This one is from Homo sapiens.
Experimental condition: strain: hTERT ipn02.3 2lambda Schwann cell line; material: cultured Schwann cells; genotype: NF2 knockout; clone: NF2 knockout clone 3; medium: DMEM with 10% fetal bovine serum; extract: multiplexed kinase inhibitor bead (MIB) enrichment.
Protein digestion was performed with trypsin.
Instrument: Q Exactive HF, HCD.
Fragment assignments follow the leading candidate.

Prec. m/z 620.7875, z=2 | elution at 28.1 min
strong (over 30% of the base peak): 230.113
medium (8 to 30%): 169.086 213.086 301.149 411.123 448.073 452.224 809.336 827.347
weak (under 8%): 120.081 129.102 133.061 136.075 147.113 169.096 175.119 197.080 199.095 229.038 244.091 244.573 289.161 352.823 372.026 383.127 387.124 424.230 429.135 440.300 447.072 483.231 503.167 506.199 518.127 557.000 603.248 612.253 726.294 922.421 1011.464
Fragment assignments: y(1) = 133.06 | int(AP) = 169.10 | y(2)-NH3 = 213.09 | y(2) = 230.11 | y(3) = 301.15 | a(4) = 424.23 | b(4) = 452.22 | b(5) = 612.25 | b(6) = 726.29 | b(7)-H2O = 809.34 | b(7) = 827.35 | b(8)-H2O = 922.42 | b(9) = 1011.46
Leading candidate: SNIHC[Carbamidomethyl]NTIAPN - firm, 99%
Mods: carbamidomethylation on C5
Elemental formula: C50H81N17O18S
Mass error: -5.0 ppm
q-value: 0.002
From protein: Peroxisomal multifunctional enzyme type 2 (HSD17B4, P51659)
Organism: Homo sapiens
Precursor neutral mass: 1239.560 Da
Termini: one end was not made by the enzyme